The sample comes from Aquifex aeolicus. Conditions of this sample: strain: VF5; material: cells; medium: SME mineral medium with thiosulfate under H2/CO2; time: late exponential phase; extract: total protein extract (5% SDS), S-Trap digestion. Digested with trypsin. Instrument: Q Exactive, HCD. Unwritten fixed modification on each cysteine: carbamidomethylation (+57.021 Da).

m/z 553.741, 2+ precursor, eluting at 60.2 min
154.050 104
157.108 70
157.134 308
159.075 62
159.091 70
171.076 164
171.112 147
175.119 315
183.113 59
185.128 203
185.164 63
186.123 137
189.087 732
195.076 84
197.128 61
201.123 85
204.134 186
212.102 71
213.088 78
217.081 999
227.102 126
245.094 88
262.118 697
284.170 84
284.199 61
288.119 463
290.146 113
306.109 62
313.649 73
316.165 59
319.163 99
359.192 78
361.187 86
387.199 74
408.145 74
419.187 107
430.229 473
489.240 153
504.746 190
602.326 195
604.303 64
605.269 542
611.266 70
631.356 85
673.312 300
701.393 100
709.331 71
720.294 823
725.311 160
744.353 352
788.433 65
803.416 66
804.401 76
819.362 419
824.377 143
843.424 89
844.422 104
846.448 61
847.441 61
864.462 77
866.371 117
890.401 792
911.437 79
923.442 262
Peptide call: SEAVDWEDR
Confidence: 0.99
Chemical formula: C46H67N13O19 | Theoretical neutral mass: 1105.4676 Da | Matched intensity: 45% | Bond coverage: 7 of 8 | Protein: Beta-ketoacyl-[acyl-carrier-protein] synthase III (fabH, O67185) | Taxon: Aquifex aeolicus | Order not fixed by the main ion series: S1-E2
Marked peaks:
y(1)-H2O: 157.108
imm. W: 159.091
internal AV: 171.112
y(1): 175.119
a(2): 189.087
b(2): 217.081
b(3): 288.119
y(2): 290.146
y(3): 419.187
y(4): 605.269
y(5): 720.294
y(6): 819.362
y(7): 890.401